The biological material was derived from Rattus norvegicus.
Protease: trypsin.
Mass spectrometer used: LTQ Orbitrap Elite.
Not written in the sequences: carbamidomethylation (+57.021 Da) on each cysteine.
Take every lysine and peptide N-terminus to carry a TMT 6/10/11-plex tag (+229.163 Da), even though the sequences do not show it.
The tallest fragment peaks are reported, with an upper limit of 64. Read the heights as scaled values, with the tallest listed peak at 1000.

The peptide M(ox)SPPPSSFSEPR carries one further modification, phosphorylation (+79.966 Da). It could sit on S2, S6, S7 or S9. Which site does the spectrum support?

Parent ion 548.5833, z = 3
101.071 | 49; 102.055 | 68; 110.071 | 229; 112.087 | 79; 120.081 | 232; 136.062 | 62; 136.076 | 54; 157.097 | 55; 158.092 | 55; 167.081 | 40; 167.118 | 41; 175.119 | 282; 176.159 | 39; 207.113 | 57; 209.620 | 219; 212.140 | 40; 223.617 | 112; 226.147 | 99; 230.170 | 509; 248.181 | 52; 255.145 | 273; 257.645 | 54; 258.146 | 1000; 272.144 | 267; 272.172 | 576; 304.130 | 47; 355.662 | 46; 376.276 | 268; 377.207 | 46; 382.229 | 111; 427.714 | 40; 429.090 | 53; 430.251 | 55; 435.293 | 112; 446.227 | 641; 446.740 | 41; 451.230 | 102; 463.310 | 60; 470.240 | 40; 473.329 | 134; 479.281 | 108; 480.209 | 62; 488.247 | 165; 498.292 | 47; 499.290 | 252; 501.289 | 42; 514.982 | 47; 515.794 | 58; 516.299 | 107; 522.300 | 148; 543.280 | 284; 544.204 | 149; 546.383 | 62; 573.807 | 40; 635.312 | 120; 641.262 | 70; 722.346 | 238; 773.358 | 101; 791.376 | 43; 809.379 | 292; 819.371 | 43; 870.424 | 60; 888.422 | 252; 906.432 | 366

Supporting ion data: b2 at 544.204, y7 at 809.379 and y8 at 906.432. Fit: S2, not S6. Ion(s) y6 at 722.346, y7 at 809.379 and y8 at 906.432: match for S2, no match for S7. Ion evidence (y6 at 722.346, y7 at 809.379 and y8 at 906.432) fits S2, not S9. The location is S2: M(ox)S(ph)PPPSSFSEPR.

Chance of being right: 99%
Fragment annotation:
102.055,E immonium
112.087,R-NH3 immonium
120.081,F immonium
158.092,y1-NH3
175.119,y1
230.170,intact tag
255.145,y2-NH3
272.172,y2
377.207,b1
446.227,b2-H3PO4
470.240,y4-H2O
480.209,b2-CH4SO
488.247,y4
543.280,b3-H3PO4
544.204,b2
635.312,y5
641.262,b3
722.346,y6
791.376,y7-H2O
809.379,y7
888.422,y8-H2O
906.432,y8